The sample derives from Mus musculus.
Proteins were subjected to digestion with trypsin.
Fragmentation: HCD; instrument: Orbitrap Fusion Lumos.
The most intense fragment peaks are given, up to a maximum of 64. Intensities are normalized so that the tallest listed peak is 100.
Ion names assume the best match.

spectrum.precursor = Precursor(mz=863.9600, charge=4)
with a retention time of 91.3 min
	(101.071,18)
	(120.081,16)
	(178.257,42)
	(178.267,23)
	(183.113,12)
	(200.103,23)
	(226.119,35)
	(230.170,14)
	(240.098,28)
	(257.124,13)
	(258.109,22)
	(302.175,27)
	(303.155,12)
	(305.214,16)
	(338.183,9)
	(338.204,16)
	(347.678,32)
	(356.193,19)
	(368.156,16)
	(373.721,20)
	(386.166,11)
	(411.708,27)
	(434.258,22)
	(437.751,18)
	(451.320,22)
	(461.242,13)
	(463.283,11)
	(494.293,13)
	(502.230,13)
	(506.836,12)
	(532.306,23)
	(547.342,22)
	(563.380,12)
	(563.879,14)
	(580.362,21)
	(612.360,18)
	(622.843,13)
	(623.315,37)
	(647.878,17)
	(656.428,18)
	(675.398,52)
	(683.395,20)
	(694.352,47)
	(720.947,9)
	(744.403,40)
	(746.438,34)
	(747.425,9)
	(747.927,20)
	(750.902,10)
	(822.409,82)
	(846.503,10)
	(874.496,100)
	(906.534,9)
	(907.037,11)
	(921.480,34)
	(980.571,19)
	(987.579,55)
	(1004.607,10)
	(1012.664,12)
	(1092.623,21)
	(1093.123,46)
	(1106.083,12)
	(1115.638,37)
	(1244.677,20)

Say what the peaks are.
451.320 is y1 +K[TMTpro], 580.362 is y2 +E, 1012.664 is y3 +K[TMTpro], 506.836 is y3++, 563.380 is y4++ +L, 656.428 is y6++ +SV, 720.947 is y7++ +E, 906.534 is y10++ +EEL, 1092.623 is y13++ +PQF, 463.283 is b2 +[TMTpro]-GT, 623.315 is b3 +C[Carbamidomethyl], 694.352 is b4 +A, 822.409 is b5 +Q, 921.480 is b6 +V, 502.230 is PQFE internal, 101.071 is imm Q, 120.081 is imm F, 305.214 is tag ion, 563.879 is y4++ isotope, 907.037 is y10++ isotope, 1093.123 is y13++ isotope

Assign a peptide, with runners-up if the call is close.
[TMTpro]-GTC[Carbamidomethyl]AQVC[Carbamidomethyl]STPQFEELESVLK[TMTpro]EK[TMTpro] (confident)

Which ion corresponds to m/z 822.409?
The ion b5 gives the peak at m/z 822.409; it corresponds to the first 5 residues (GTCAQ), charge 1+.